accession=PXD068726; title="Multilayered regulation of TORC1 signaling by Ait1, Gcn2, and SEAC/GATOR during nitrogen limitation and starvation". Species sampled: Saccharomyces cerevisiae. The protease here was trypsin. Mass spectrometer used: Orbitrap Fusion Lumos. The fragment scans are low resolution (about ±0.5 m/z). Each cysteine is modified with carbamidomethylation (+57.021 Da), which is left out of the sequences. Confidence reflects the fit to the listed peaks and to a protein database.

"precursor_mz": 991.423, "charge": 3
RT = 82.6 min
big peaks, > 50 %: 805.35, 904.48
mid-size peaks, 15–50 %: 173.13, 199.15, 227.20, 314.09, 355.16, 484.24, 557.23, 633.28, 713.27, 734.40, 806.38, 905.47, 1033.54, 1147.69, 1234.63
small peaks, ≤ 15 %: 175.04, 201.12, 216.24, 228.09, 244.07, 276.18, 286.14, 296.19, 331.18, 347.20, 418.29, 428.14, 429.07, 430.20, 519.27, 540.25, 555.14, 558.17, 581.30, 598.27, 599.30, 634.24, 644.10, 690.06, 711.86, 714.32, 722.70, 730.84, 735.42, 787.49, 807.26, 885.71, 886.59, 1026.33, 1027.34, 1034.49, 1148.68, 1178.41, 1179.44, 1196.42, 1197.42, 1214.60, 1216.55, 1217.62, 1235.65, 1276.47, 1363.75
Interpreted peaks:
173.13,a2
175.04,y1
201.12,b2
276.18,y2
347.20,y3
418.29,y4
519.27,y5
555.14,b5
633.28,y6
634.24,y6 13C
730.84,y14 2+
734.40,y7
735.42,y7 13C
787.49,y8-H2O
805.35,y8 or b14 2+
904.48,y9
905.47,y9 13C
1033.54,y10
1034.49,y10 13C
1147.69,y11
1148.68,y11 13C
1178.41,b22-H3PO4 2+
1217.62,y12-NH3
1234.63,y12
1235.65,y12 13C
1363.75,y13
Ranked matches:
- TVPEQENDESDTS(ph)PESNEVATNTAATR, toss-up, 45%
- TVPEQENDES(ph)DTSPESNEVATNTAATR, long shot, 30%
- TVPEQENDESDT(ph)SPESNEVATNTAATR, long shot, 15%
From protein: U3 small nucleolar RNA-associated protein 22 (UTP22, P53254); Location: 49-75; Organism: Saccharomyces cerevisiae